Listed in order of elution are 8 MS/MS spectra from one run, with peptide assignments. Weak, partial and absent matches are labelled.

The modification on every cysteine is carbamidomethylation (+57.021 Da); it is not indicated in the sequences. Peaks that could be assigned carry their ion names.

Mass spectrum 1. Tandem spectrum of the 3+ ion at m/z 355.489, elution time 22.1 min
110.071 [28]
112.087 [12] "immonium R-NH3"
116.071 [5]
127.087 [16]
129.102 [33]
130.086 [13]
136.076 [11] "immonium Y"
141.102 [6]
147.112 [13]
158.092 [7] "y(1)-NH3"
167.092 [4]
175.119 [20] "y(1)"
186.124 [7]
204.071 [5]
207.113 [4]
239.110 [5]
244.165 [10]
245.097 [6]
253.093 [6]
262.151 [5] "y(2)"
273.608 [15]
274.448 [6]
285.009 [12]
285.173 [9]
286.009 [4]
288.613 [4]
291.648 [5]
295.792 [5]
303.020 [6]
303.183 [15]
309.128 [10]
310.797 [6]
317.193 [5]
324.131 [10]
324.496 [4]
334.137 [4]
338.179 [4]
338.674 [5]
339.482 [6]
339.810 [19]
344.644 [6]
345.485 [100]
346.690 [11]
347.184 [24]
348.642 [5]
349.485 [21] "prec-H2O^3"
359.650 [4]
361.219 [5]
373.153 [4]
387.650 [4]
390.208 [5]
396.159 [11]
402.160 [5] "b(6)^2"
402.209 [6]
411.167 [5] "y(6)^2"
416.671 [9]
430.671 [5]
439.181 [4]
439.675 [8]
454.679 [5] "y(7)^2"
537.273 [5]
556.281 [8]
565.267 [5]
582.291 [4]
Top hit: RSYDRSSR + a calcium ion in place of two protons (+37.947 Da) (site open)
Reliability: weak
Next best: RCEDNQSR, very weak
More than one peptide fits the precursor and some of the fragments.

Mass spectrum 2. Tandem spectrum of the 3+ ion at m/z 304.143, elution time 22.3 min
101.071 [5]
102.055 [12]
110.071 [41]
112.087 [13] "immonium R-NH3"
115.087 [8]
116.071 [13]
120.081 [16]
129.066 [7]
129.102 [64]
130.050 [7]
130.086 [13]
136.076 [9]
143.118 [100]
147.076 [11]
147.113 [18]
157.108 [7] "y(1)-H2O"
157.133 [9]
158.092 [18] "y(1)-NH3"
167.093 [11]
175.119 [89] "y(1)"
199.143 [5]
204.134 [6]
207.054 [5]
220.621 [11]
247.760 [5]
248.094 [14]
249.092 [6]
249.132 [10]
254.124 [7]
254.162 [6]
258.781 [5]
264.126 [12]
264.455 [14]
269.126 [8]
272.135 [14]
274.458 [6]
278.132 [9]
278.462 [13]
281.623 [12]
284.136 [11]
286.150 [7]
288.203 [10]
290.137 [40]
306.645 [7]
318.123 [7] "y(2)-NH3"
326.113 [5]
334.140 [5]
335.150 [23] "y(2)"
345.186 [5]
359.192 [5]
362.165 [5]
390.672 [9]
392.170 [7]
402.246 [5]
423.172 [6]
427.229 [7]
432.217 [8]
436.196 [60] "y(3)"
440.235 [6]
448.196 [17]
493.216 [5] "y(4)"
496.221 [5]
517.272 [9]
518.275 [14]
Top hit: SLDTGTCR with an M+1 precursor
Reliability: weak

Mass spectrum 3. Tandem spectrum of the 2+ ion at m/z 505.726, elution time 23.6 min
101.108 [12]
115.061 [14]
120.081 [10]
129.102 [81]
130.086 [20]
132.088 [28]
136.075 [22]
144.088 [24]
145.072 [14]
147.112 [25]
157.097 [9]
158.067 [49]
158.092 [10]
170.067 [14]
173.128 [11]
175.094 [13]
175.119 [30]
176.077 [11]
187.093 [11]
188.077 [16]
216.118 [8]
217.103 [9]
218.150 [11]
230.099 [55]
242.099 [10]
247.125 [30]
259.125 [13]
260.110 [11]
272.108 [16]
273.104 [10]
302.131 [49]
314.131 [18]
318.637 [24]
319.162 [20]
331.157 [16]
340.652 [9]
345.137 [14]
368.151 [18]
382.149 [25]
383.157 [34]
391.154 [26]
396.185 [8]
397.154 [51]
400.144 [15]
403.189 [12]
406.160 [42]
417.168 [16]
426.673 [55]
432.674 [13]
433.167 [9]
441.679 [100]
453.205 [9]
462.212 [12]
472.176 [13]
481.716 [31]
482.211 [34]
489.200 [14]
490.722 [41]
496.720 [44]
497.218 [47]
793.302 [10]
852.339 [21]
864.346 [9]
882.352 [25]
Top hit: unidentified

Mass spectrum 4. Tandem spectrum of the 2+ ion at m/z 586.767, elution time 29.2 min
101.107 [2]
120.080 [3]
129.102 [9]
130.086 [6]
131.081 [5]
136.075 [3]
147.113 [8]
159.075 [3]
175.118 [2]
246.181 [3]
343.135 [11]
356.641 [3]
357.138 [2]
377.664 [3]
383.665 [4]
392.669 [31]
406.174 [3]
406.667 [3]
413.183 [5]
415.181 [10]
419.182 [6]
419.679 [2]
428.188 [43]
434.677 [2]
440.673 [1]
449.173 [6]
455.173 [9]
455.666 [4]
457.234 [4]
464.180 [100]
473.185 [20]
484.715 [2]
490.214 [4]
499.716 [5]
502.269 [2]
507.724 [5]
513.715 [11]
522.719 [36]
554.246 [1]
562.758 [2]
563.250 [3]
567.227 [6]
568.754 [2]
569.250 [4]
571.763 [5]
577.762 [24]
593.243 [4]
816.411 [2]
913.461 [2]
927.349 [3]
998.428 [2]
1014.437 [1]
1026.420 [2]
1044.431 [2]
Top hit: not identified

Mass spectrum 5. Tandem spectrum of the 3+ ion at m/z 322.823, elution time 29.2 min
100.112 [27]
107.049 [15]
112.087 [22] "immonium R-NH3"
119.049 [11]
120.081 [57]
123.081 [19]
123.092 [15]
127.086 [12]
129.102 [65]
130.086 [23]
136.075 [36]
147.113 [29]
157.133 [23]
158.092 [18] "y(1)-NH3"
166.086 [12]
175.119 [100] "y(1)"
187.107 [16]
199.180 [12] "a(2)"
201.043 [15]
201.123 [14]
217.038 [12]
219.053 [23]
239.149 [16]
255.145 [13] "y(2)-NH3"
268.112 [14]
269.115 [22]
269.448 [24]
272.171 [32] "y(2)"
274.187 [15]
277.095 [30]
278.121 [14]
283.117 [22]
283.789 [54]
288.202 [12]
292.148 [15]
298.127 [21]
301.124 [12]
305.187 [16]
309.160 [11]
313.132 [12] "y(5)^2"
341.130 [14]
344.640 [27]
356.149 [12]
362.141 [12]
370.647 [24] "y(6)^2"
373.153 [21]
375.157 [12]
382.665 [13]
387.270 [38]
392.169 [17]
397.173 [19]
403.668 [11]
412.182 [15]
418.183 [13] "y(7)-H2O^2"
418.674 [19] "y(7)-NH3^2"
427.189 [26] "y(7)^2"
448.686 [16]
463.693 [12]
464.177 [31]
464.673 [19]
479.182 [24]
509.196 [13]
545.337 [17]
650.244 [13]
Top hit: ILDDLSPR and a calcium ion in place of two protons (+37.947 Da), position not fixed by the fragments
Reliability: strong

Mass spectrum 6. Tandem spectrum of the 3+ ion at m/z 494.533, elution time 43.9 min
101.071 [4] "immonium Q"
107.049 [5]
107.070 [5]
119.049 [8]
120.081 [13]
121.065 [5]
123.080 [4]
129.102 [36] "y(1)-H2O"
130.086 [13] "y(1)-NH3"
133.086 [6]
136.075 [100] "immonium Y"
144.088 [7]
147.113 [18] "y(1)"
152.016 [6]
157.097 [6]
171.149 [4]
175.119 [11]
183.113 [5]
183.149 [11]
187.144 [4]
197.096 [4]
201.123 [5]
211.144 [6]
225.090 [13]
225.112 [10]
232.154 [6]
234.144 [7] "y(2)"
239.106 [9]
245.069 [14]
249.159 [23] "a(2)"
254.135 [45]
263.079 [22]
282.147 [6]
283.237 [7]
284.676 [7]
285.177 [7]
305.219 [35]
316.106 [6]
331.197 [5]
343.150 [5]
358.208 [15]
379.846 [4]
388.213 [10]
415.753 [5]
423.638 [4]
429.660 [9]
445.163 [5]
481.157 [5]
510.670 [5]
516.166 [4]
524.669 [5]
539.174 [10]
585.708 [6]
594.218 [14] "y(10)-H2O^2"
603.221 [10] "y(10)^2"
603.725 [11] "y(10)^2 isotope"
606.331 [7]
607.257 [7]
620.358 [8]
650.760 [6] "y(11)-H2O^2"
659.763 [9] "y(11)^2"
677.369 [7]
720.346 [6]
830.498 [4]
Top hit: YICENQDSISSK and a calcium ion in place of two protons (+37.947 Da), position not fixed by the fragments
Reliability: weak

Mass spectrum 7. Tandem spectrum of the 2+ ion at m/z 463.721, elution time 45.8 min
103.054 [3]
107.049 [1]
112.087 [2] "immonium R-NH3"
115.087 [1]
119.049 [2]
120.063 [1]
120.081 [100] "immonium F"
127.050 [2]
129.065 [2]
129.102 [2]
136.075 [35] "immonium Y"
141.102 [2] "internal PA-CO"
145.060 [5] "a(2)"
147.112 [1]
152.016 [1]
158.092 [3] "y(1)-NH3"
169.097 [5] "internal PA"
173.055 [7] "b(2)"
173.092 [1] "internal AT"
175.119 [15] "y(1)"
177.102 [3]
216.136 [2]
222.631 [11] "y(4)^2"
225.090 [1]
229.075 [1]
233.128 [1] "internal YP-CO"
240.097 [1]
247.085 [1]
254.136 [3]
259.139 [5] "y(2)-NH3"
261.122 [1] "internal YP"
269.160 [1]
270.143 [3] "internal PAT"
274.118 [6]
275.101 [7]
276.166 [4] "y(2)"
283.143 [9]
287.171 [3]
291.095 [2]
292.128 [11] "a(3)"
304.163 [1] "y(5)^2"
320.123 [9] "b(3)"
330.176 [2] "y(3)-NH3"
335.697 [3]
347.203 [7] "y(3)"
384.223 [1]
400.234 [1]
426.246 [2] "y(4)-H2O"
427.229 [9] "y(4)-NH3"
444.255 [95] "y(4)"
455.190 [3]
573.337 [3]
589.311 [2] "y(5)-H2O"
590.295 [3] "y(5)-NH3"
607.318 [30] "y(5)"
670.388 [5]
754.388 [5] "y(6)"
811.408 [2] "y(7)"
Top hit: N[Deamidated]GFYPATR
Reliability: very strong

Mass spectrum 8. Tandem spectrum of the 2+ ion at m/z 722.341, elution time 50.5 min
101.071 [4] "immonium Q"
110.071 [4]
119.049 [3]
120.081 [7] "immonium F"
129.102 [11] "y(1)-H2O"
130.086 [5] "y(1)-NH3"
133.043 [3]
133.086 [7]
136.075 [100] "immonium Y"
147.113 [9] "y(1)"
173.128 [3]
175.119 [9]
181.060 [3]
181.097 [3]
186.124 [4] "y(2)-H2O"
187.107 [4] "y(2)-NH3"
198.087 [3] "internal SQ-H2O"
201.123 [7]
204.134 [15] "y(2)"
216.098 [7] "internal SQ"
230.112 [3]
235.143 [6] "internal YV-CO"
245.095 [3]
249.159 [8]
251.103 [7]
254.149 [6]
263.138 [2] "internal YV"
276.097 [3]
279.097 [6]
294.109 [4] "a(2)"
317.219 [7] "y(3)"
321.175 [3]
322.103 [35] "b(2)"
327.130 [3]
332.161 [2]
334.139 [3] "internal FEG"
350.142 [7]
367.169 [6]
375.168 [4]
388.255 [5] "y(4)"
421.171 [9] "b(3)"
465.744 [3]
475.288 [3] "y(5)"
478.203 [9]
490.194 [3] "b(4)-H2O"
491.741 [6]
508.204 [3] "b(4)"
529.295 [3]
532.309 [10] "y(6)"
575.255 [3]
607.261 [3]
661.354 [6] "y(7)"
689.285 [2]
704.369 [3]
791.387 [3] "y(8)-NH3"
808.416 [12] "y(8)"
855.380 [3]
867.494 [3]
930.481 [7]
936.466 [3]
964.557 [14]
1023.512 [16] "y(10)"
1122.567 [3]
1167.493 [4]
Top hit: [Carbamyl]-DYVSQFEGSALGK
Reliability: strong

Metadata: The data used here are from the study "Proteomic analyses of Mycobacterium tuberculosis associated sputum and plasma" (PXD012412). The study's record names Mycobacterium tuberculosis and Homo sapiens. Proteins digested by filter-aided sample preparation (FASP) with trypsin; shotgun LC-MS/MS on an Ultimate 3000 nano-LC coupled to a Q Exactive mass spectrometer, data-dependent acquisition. The sample: material: blood plasma; extract: FASP tryptic digest. For digestion, trypsin was used. The mass spectrometer used was Q Exactive, with HCD as the fragmentation method.